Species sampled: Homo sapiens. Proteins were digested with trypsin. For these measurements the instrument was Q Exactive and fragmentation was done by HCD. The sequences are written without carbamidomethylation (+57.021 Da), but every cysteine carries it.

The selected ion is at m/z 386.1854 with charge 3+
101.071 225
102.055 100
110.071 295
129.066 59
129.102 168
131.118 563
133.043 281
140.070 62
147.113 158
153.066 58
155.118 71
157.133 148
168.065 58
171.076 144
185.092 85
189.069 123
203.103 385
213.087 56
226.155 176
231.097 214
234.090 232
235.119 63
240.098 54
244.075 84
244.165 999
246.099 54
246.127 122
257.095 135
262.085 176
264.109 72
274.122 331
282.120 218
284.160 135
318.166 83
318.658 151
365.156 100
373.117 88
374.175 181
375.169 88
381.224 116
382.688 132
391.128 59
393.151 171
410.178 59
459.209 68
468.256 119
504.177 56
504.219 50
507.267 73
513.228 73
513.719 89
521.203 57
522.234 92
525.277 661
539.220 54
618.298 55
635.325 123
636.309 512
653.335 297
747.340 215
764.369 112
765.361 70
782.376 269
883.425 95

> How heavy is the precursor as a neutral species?
That works out to 1155.534 Da: (m/z − 1.00728) × 3.

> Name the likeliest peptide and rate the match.
* LCTEQGSHPK (prob. 99%)

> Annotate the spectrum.
147.113 y(1), 244.165 y(2), 381.224 y(3), 468.256 y(4), 525.277 y(5), 653.335 y(6), 782.376 y(7), 883.425 y(8), 522.234 y(9)^2+, 274.122 b(2), 375.169 b(3), 129.102 y(1)-H2O, 226.155 y(2)-H2O, 507.267 y(5)-H2O, 635.325 y(6)-H2O, 636.309 y(6)-NH3, 318.166 y(6)-H2O^2+, 318.658 y(6)-NH3^2+, 764.369 y(7)-H2O, 382.688 y(7)-H2O^2+, 513.228 y(9)-H2O^2+, 513.719 y(9)-NH3^2+, 246.127 a(2), 203.103 internal-TE-CO, 213.087 internal-TE-H2O, 231.097 internal-TE, 234.090 internal-CT-CO, 235.119 internal-HP, 244.075 internal-CT-H2O, 262.085 internal-CT, 264.109 internal-GSH-H2O, 282.120 internal-GSH, 373.117 internal-CTE-H2O, 391.128 internal-CTE, 410.178 internal-QGSH, 101.071 immonium Q, 102.055 immonium E, 110.071 immonium H, 133.043 immonium C(cam)